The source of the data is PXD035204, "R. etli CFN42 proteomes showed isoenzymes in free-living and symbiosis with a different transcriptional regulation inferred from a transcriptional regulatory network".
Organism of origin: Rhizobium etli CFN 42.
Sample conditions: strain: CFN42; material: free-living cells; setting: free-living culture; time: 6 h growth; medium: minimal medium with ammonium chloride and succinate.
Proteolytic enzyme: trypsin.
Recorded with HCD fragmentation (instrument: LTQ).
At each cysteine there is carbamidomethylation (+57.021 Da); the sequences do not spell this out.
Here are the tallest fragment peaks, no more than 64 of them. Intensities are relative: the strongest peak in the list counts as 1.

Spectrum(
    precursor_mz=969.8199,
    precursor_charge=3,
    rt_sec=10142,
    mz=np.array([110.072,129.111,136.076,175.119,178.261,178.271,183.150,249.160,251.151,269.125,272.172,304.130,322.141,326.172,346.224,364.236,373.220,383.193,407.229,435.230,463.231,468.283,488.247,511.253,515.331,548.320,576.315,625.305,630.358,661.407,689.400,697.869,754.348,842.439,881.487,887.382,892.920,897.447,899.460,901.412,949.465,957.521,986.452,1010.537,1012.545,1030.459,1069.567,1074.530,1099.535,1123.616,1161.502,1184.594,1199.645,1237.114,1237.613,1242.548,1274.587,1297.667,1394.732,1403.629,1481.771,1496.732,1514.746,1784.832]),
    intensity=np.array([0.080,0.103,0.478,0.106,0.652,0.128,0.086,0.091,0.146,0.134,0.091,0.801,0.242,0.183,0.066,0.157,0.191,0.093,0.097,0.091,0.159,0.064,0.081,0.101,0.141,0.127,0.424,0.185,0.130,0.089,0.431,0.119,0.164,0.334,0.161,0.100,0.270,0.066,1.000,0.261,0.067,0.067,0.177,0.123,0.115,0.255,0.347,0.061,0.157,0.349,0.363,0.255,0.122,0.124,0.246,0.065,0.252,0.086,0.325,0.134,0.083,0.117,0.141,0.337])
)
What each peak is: 175.119 is y1 +R, 272.172 is y2 +P, 373.220 is y3 +T, 488.247 is y4 +D, 625.305 is y5 +H, 754.348 is y6 +E, 901.412 is y7 +F, 1030.459 is y8 +E, 1161.502 is y9 +M, 1274.587 is y10 +L, 1403.629 is y11 +E, 1784.832 is y15, 892.920 is y15^2, 949.465 is y16^2 +I, 1074.530 is y18^2 +HL, 1237.114 is y21^2 +PDL, 322.141 is b3 +GTY, 897.447 is b8, 1010.537 is b9 +L, 1123.616 is b10 +I, 304.130 is b3-H2O, 251.151 is internal LH, 269.125 is internal PGN, 326.172 is internal IPD, 364.236 is internal LHL, 463.231 is internal PDLH, 511.253 is internal PGNLE, 576.315 is internal PDLHL, 689.400 is internal PDLHLI, 110.072 is imm(H), 136.076 is imm(Y), 1237.613 is y21^2 isotope
Proposed peptides:
1. GTYIPDLHLIPGNLELMEFEHDTPR | confident
PTMs: none
Calculated monoisotopic mass: 2906.4273 Da
Precursor error: +3.6 ppm
Bond coverage: 17 of 24
Source protein: Plasmid partitioning protein RepAd (RHE_PD00352, O33977)
Position in protein: 199-223
Species: Rhizobium etli